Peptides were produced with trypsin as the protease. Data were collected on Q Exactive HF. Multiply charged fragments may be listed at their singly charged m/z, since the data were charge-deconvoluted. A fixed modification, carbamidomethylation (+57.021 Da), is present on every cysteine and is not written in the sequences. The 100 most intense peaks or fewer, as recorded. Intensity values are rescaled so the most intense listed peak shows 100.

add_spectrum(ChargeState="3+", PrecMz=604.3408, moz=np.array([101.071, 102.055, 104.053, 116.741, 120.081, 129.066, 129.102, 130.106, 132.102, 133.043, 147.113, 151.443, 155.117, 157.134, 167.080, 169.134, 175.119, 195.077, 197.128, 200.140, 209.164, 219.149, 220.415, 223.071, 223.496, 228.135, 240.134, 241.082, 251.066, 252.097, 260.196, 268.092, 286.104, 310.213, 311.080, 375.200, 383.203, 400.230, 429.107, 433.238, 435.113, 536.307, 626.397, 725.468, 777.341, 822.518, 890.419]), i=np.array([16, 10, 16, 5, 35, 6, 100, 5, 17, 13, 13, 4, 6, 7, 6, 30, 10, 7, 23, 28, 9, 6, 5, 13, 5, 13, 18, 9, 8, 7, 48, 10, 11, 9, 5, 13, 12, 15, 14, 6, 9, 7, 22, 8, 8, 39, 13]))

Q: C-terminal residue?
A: Arginine, i.e. R.

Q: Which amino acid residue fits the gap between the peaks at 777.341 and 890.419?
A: The separation is 113.078, consistent with leucine or isoleucine (L/I) at residue mass 113.084.

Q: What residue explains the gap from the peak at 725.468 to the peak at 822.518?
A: Delta = 97.050; match: proline (P) (residue mass 97.053).

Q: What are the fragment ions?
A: 175.119 -> y1 +R | 400.230 -> y3 +PQ | 626.397 -> y5 +LI | 725.468 -> y6 +V | 822.518 -> y7 +P | 129.066 -> b2 +AG | 777.341 -> b7 | 890.419 -> b8 +I | 383.203 -> y3-NH3 | 240.134 -> b3-NH3 | 120.081 -> b3-H2O++ | 101.071 -> a2 | 310.213 -> internal IVP | 102.055 -> imm(E)

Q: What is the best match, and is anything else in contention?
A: AGKFDEEIVPVLIPQR 0.99

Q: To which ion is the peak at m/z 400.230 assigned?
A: Ion: y3. m/z: 400.230. Corresponds to the last 3 residues (PQR), charge 1+.

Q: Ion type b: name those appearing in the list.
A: b2, b7 and b8.

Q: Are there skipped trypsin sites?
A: 1, namely after K3.

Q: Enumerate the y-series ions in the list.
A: y1, y3, y5, y6 and y7.